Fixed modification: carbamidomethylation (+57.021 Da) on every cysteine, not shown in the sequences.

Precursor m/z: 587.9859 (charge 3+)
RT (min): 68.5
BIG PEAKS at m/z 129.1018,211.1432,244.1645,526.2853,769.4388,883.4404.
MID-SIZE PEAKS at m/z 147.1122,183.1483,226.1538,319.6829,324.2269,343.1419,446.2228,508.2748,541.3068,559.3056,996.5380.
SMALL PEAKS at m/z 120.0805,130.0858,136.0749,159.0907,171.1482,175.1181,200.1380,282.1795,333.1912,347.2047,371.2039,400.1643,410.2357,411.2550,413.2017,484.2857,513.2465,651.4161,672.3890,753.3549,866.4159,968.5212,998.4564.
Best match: LKPLAQIGSTSDAFWK (probable, 90%)
PTMs: none
Theoretical neutral mass: 1760.9461 Da
Precursor error: -5.8 ppm
Bonds covered: 5 of 15
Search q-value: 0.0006
Protein match: Ashwin (Q922M7)
Order not shown by the fragments: L1-Q6, G8-T10, S11-F14
Fragment assignments: 120.0805 (imm F) | 129.1018 (y1-H2O) | 130.0858 (y1-NH3) | 147.1122 (y1) | 159.0907 (imm W) | 333.1912 (y2) | 651.4161 (b6) | 753.3549 (y6) | 998.4564 (y9)

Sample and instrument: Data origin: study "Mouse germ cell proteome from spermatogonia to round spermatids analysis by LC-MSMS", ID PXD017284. The origin of the sample is Mus musculus. Sample details: material: male germ cells; fraction: fraction 5. Proteins were proteolysed with trypsin. Precursors were fragmented using HCD; instrument: Q Exactive HF.